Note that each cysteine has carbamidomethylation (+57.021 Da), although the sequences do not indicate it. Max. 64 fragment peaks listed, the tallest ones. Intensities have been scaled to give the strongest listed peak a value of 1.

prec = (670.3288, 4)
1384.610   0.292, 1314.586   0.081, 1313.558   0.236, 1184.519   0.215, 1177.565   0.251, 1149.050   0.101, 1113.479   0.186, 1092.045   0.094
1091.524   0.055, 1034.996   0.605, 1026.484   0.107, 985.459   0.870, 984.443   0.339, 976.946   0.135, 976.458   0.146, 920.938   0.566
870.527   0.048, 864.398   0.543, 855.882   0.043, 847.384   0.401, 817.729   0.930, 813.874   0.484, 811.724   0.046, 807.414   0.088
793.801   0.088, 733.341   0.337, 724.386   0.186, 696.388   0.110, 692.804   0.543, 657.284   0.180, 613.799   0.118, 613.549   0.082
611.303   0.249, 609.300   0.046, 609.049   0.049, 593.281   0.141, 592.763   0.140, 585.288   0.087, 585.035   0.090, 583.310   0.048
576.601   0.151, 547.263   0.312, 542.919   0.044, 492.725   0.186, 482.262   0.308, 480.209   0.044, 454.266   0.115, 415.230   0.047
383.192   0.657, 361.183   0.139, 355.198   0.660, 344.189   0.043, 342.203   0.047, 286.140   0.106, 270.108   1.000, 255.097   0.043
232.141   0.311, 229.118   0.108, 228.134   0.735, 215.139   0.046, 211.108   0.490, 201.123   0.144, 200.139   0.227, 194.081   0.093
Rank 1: LNPGDIVELTK[GG]AEAEHNWWEGR
Conf.: firm
Other possibilities: none found
Modified residues: a diglycine remnant of ubiquitin on K11 | Molecular formula: C118H176N34O38 | Mass error: -0.9 ppm | Matched intensity: 86% | Bonds covered: 19 of 21 | Protein match: Proto-oncogene vav (Vav1, P27870) | Location: 619-640 | Protein's organism: Mus musculus | Order not fixed by the main ion series: L1-N2, G21-R22
Peak labels: a(2) at 200.14, int(DI-CO) at 201.12, b(2)-NH3 at 211.11, int(LT) at 215.14, b(2) at 228.13, int(DI) at 229.12, y(2) at 232.14, int(PGD) at 270.11, int(GDI) at 286.14, int(IVE) at 342.20, y(3) at 361.18, int(PGDI) at 383.19, int(TK[GG]A) at 415.23, b(5)-NH3 at 480.21, int(PGDIV) at 482.26, y(7)++ at 492.73, y(12)+++ at 542.92, y(4) at 547.26, y(13)+++ at 576.60, y(9)++ at 592.76, b(16)+++ at 611.30, y(20)++++ at 613.55, y(20)++++ iso1 at 613.80, y(10)++ at 657.28, y(11)++ at 692.80, y(5) at 733.34, y(12)++ at 813.87, y(20)+++ at 817.73, y(6) at 847.38, y(13)-NH3++ at 855.88, y(13)++ at 864.40, y(14)++ at 920.94, y(15)-H2O++ at 976.46, y(15)-NH3++ at 976.95, y(7) at 984.44, y(15)++ at 985.46, y(16)-NH3++ at 1026.48, y(16)++ at 1035.00, y(17)++ at 1091.52, y(8) at 1113.48, y(18)++ at 1149.05, y(19)++ at 1177.57, y(9) at 1184.52, y(10) at 1313.56, y(11) at 1384.61

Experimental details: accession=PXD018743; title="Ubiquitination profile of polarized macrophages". organism=Mus musculus. Sample conditions: material: macrophages; treatment: lipopolysaccharide; extract: K-ε-GG ubiquitin remnant peptide enrichment. The protease here was trypsin. Fragmentation by HCD; spectra measured on Q Exactive.